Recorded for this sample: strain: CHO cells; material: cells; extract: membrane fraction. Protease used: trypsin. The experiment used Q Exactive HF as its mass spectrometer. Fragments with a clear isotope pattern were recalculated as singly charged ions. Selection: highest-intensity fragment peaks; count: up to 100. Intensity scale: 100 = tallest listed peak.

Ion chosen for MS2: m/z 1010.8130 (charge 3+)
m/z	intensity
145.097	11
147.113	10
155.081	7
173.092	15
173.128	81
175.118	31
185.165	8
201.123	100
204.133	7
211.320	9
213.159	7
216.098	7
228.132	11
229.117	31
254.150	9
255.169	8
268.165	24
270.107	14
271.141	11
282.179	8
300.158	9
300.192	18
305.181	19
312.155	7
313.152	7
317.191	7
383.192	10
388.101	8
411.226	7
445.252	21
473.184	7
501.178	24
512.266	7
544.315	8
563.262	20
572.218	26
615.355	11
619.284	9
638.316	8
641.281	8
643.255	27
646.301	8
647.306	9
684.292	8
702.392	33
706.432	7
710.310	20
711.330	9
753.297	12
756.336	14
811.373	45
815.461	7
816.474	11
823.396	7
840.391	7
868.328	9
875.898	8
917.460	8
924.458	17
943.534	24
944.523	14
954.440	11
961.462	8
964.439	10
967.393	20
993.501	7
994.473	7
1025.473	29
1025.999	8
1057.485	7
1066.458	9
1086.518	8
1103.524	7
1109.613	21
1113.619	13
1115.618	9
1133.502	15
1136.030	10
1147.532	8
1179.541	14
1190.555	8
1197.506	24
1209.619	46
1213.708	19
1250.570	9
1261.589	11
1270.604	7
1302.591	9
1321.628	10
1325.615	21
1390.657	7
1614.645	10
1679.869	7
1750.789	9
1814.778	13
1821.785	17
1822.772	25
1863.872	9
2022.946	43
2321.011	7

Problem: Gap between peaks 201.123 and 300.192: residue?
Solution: Difference 99.069, in line with valine (V) (residue mass 99.068).

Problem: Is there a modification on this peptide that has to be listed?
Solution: Yes, record carbamidomethylation on C16 and oxidation on M24.

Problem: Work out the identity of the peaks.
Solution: {"201.123": "b2", "173.128": "a2", "1025.473": "y9", "1197.506": "y11", "1325.615": "y12", "563.262": "y5", "710.310": "y6", "305.181": "y3", "300.192": "b3", "1814.778": "y16", "954.440": "y8", "147.113": "y1", "964.439": "y17(2+)", "1750.789": "y16-CH4SO", "1863.872": "y17-CH4SO", "300.158": "internal-VEA", "961.462": "y9-CH4SO", "917.460": "b10", "646.301": "y6-CH4SO", "282.179": "b3-H2O", "823.396": "y7", "1390.657": "y13-CH4SO", "411.226": "b4-H2O", "994.473": "b20-H2O(2+)", "204.133": "y2", "1057.485": "y19(2+)"}

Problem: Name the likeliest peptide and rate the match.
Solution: SLVEASSSGVSVLSLC[Carbamidomethyl]EKGDAMIM[Oxidation]EETGK 0.98

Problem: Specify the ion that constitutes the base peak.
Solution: The ion b2 gives the peak at m/z 201.123; it corresponds to the first 2 residues (SL), charge 1+.

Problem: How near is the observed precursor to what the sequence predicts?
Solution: That is an error of -2.4 ppm, since the calculated m/z is 1010.8154.